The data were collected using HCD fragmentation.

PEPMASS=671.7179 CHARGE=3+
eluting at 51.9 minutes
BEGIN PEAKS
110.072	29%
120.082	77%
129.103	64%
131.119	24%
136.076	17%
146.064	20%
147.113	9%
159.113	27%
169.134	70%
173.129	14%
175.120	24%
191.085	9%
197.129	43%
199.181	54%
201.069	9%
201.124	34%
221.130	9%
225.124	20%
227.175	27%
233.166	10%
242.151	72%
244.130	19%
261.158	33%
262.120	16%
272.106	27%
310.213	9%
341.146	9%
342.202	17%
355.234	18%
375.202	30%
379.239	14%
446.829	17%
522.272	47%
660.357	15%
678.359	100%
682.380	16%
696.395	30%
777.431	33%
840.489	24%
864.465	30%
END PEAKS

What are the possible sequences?
1. IQLKDLEPVLSVGVFNNK | 0.99

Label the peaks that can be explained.
147.113 [y_1+] | 261.158 [y_2+] | 375.202 [y_3+] | 522.272 [y_4+] | 678.359 [y_6+] | 777.431 [y_7+] | 864.465 [y_8+] | 242.151 [b_2+] | 355.234 [b_3+] | 840.489 [b_7+] | 129.103 [y_1-H2O+] | 244.130 [y_2-NH3+] | 225.124 [b_2-NH3+] | 233.166 [b_4-H2O++] | 169.134 [internal PV-CO] | 173.129 [internal LS-CO] | 197.129 [internal PV] | 201.124 [internal LS] | 262.120 [internal FN] | 310.213 [internal PVL] | 120.082 [immonium F]

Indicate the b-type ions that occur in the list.
b2, b3 and b7.

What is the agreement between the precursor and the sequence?
From the calculated m/z, 671.7175, an error of +0.6 ppm follows.

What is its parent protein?
Torsin-1B (TOR1B, O14657), residues 238 to 255.